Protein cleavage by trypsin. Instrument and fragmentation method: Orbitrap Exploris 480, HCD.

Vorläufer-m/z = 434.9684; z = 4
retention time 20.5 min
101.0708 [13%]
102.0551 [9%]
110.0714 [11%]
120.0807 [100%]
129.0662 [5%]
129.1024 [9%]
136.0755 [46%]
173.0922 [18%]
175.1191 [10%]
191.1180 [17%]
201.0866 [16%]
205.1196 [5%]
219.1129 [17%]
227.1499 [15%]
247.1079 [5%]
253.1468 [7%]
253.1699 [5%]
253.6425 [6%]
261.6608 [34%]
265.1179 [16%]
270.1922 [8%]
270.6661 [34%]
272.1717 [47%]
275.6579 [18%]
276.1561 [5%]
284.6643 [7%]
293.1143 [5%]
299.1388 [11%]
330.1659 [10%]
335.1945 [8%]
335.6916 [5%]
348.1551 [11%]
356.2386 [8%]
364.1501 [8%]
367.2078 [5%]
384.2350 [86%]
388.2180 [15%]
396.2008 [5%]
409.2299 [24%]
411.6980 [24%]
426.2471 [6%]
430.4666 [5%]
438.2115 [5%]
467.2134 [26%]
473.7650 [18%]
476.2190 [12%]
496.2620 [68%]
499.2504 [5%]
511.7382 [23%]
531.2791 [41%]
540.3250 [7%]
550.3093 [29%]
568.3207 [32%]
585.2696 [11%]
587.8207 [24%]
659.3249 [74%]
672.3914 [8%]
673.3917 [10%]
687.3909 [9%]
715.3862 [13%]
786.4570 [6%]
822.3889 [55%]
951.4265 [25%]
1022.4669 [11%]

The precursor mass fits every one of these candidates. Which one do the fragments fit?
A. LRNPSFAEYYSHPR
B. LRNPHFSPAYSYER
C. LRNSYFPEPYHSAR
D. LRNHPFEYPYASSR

A. b and y ion matches: 19 for A, 3 for B, 3 for C and 4 for D.

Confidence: 0.99
Identified fragments: [(120.0807, "imm. F"), (384.2350, "b3"), (659.3249, "y5"), (496.2620, "y4"), (822.3889, "y6"), (272.1717, "y2"), (136.0755, "imm. Y"), (568.3207, "b5"), (550.3093, "b5-18"), (467.2134, "y7-18^2"), (951.4265, "y7"), (409.2299, "y3"), (411.6980, "y6^2"), (511.7382, "y8^2"), (173.0922, "int AE-28"), (275.6579, "b5-18^2"), (219.1129, "int FA"), (191.1180, "int FA-28"), (201.0866, "int AE"), (265.1179, "int EY-28"), (715.3862, "b6"), (476.2190, "y7^2"), (348.1551, "int FAE"), (1022.4669, "y8"), (585.2696, "y9^2"), (110.0714, "imm. H"), (175.1191, "y1"), (330.1659, "y5^2"), (687.3909, "a6"), (102.0551, "imm. E"), (270.1922, "b2"), (356.2386, "a3"), (364.1501, "int AEY"), (540.3250, "a5"), (284.6643, "b5^2"), (293.1143, "int EY"), (367.2078, "b3-17"), (430.4666, "precursor-18^4"), (205.1196, "y3^2")]